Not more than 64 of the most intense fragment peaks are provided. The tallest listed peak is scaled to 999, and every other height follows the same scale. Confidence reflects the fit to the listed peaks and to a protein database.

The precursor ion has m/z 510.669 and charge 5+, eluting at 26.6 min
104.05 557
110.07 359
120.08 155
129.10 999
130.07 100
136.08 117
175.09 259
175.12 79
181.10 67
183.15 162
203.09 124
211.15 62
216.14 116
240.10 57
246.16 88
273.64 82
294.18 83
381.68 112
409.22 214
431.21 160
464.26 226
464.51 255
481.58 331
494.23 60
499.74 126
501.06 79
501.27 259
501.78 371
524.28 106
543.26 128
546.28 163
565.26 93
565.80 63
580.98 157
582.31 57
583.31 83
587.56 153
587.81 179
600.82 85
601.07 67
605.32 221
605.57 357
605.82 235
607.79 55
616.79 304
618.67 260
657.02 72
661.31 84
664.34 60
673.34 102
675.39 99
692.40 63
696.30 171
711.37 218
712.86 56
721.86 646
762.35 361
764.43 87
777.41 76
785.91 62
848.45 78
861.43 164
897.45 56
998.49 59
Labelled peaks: 175.12 is y1 +R, 246.16 is y2 +A, 409.22 is y3 +Y, 546.28 is y4 +H, 273.64 is y4++, 661.31 is y5 +D, 762.35 is y6 +T, 381.68 is y6++, 861.43 is y7 +V, 431.21 is y7++, 998.49 is y8 +H, 499.74 is y8++, 543.26 is y9++ +S, 616.79 is y10++ +F, 673.34 is y11++ +I, 721.86 is y12++ +P, 481.58 is y12+++, 785.91 is y13++ +K, 524.28 is y13+++, 580.98 is y15+++ +GL, 618.67 is y16+++ +I, 657.02 is y17+++ +D, 711.37 is y18+++ +Y, 203.09 is b2 +MA, 696.30 is b6, 607.79 is y10-H2O++, 664.34 is y11-H2O++, 712.86 is y12-H2O++, 175.09 is a2, 183.15 is int PI-CO, 211.15 is int PI, 216.14 is int SK, 494.23 is int SKYD, 582.31 is int PIFSH, 104.05 is M immonium, 110.07 is H immonium, 120.08 is F immonium, 136.08 is Y immonium
Interpretation: MASKYDIGLKPIFSHVTDHYAR
Assignment confidence: 99%
Modifications: none
Calculated monoisotopic mass: 2548.2897 Da
Explained intensity: 59%
Backbone bonds with an ion: 18 of 21
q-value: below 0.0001
Species: Methanococcus maripaludis
Measured neutral mass: 2548.309 Da
Residues whose order the peaks leave open: M1-A2, S3-K4, G8-L9

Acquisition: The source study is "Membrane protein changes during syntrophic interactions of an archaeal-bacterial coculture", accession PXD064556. Species in the dataset: Nitratidesulfovibrio vulgaris str. Hildenborough and Methanococcus maripaludis S2. Conditions of this sample: treatment: monoculture; material: whole cells; medium: CCMA medium, anaerobic, 37 °C; time: stationary phase. Digestion: trypsin. Instrument and fragmentation method: Orbitrap Exploris 480, HCD.